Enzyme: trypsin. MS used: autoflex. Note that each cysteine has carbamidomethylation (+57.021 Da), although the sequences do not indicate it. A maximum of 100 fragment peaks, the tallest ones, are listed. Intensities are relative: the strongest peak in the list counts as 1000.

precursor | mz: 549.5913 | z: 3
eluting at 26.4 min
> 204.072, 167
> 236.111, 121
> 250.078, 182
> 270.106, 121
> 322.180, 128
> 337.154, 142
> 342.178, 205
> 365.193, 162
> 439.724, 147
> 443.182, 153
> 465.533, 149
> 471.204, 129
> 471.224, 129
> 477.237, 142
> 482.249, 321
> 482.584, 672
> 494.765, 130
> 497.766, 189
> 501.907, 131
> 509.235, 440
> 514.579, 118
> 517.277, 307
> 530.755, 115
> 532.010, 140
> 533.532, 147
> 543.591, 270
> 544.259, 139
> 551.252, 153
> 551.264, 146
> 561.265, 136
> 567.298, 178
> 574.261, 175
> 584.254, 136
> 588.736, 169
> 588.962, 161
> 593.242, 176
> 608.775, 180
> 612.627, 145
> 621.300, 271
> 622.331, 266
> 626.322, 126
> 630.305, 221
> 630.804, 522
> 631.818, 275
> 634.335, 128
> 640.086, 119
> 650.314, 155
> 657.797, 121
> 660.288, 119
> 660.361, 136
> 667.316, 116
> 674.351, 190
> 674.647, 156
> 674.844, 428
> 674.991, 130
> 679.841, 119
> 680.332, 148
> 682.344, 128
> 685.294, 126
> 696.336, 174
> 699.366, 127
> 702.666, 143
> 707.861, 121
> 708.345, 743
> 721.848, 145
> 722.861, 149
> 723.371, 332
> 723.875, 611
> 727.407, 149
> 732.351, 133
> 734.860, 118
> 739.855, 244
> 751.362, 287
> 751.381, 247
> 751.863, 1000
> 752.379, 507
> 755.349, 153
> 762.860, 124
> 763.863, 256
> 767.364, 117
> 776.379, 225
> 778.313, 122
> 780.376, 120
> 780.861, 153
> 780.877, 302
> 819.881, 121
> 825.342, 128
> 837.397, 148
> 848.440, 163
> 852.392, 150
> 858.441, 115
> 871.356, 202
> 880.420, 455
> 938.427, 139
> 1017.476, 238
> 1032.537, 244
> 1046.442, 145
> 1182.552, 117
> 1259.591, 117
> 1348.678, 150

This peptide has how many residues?
The peptide is 15 residues long.

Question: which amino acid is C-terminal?
Arginine, i.e. R.

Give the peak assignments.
[(322.18, "y2"), (509.24, "y8^2+"), (543.59, "parent-H2O^3+"), (551.25, "y4"), (621.30, "y10-H2O^2+"), (630.31, "b7"), (650.31, "y5"), (679.84, "y11^2+"), (708.35, "y12^2+"), (751.38, "y6"), (751.86, "y13^2+"), (767.36, "b8"), (780.38, "y14^2+"), (880.42, "y7"), (1017.48, "y8"), (1259.59, "y10")]

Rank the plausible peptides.
#1 SGSGVIEHETVNDFR (almost certain, 99%)

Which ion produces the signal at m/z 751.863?
m/z 751.863 is due to y13^2+, that is, the last 13 residues (SGVIEHETVNDFR), charge 2+.